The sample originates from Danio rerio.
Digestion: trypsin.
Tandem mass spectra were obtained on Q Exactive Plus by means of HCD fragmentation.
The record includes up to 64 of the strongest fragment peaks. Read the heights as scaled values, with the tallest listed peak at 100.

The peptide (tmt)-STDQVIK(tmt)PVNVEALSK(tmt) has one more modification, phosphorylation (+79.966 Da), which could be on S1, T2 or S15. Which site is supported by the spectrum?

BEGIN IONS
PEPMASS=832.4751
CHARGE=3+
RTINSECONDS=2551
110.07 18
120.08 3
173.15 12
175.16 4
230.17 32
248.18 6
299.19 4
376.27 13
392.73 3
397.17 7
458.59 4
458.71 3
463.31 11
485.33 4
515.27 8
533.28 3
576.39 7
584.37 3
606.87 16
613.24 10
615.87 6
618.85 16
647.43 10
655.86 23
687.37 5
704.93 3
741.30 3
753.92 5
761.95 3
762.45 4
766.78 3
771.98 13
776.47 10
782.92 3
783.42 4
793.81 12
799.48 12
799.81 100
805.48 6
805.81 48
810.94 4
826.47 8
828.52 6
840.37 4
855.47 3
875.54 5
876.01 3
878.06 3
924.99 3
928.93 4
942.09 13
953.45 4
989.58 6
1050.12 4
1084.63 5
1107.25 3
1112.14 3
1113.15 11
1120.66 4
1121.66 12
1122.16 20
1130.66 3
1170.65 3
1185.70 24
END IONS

The residue carrying it is S1: (tmt)-S(ph)TDQVIK(tmt)PVNVEALSK(tmt). Fits S1, not T2: b(1) at 397.17 and y(15)++ at 1050.12. b(7)++ at 655.86, y(13)++ at 942.09 and y(9) at 1185.70 will fit S1 but will not fit S15.

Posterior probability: 98%
Assignments:
mz,ion
376.27,y(1)
463.31,y(2)
576.39,y(3)
647.43,y(4)
776.47,y(5)
875.54,y(6)
989.58,y(7)
1185.70,y(9)
771.98,y(10)++
828.52,y(11)++
878.06,y(12)++
942.09,y(13)++
1050.12,y(15)++
397.17,b(1)
613.24,b(3)
741.30,b(4)
840.37,b(5)
953.45,b(6)
655.86,b(7)++
753.92,b(9)++
810.94,b(10)++
924.99,b(12)++
515.27,b(3)-H3PO4
855.47,b(6)-H3PO4
606.87,b(7)-H3PO4++
704.93,b(9)-H3PO4++
761.95,b(10)-H3PO4++
876.01,b(12)-H3PO4++
799.81,precursor-H3PO4+++
826.47,precursor-H2O+++
230.17,whole tag
762.45,b(10)-H3PO4++ iso1